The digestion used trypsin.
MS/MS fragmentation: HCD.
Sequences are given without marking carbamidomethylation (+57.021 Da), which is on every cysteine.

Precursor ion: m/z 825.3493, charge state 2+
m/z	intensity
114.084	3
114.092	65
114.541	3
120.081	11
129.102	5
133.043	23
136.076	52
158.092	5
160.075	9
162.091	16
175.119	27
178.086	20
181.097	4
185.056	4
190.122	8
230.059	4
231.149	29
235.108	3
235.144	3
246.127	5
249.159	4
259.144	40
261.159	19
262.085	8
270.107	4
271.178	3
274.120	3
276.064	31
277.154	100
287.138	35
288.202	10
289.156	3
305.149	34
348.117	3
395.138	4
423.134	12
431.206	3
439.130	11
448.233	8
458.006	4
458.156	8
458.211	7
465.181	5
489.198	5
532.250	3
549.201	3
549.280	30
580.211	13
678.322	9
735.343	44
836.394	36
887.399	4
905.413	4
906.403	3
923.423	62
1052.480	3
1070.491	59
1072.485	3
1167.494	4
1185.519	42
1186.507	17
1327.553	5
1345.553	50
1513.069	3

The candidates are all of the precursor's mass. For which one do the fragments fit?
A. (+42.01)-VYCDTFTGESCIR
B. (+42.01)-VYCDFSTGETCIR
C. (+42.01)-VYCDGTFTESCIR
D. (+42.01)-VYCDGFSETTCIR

Option B.

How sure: high, 99%
Fragment annotation:
  114.092 a1
  120.081 imm F
  133.043 imm C(cam)
  136.076 imm Y
  158.092 y1-17
  175.119 y1
  235.108 int(FS)
  246.127 int(CI-28)
  262.085 int(TC)
  271.178 y2-17
  274.120 int(CI)
  276.064 int(CD)
  277.154 a2
  287.138 b2-18
  288.202 y2
  305.149 b2
  423.134 int(CDF)
  431.206 y3-17
  439.130 int(YCD)
  448.233 y3
  465.181 b3
  532.250 y4-17
  549.280 y4
  580.211 b4
  678.322 y5
  735.343 y6
  836.394 y7
  905.413 y8-18
  906.403 y8-17
  923.423 y8
  1052.480 y9-18
  1070.491 y9
  1185.519 y10
  1345.553 y11